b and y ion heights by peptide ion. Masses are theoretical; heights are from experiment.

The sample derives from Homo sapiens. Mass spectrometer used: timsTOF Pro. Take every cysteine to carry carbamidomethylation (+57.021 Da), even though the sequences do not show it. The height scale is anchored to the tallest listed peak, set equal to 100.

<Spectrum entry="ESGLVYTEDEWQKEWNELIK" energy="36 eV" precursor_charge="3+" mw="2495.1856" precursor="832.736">
<masses>373.281 387.187 486.256 502.324 616.366 687.364 751.886 802.446 873.920 924.444 931.488 1005.976 1055.510 1112.052 1140.563 1184.079</masses>
<heights>35 53 28 39 16 25 8 19 25 44 22 100 44 9 40 39</heights>
<label>"y3" "b4" "b5" "y4" "y5" "y10 2+" "y11 2+" "y6" "y13 2+" "y14 2+" "y7" "y15 2+" "y16 2+" "y17 2+" "y18 2+" "y19 2+"</label>
</Spectrum>

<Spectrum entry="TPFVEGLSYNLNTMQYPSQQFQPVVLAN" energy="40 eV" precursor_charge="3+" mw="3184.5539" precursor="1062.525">
<masses>445.245 612.372 744.393 1015.557 1327.700 1490.764</masses>
<heights>95 100 29 45 13 61</heights>
<label>"b4" "y6" "b7" "y9" "y12" "y13"</label>
</Spectrum>

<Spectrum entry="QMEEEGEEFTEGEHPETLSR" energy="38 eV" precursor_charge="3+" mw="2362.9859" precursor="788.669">
<masses>420.222 476.283 628.299 701.833 702.378 704.256 766.355 830.876 859.387 923.908 988.429 1025.501 1052.951</masses>
<heights>56 39 100 81 16 30 63 34 70 46 36 32 43</heights>
<label>"y7 2+" "y4" "y11 2+" "y12 2+" "y6" "b6" "y13 2+" "y14 2+" "y15 2+" "y16 2+" "y17 2+" "y9" "y18 2+"</label>
</Spectrum>

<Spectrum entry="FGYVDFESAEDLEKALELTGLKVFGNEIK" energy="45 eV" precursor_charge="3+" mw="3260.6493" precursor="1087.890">
<masses>368.160 467.229 582.256 707.372 806.441 858.367 934.536 1016.436 1104.641 1159.136 1202.652</masses>
<heights>100 19 15 39 29 59 22 53 32 21 54</heights>
<label>"b3" "b4" "b5" "y6" "y7" "b7" "y8" "b9" "y10" "y21 2+" "y22 2+"</label>
</Spectrum>

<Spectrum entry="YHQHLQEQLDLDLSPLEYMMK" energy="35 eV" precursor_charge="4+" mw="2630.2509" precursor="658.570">
<masses>340.169 409.194 429.188 456.222 468.720 532.749 566.247 572.257 646.805 679.331 701.300 703.347 760.860 807.390 814.384 817.402 860.918 911.437 936.432 998.469 1064.491</masses>
<heights>100 59 45 69 76 83 50 66 42 55 57 73 36 30 23 31 59 43 25 8 20</heights>
<label>"b5 2+" "y3" "b3" "y7 2+" "b7 2+" "b8 2+" "b4" "y4" "b10 2+" "b5" "y5" "b11 2+" "b12 2+" "b6" "y6" "b13 2+" "b14 2+" "y7" "b7" "y8" "b8"</label>
</Spectrum>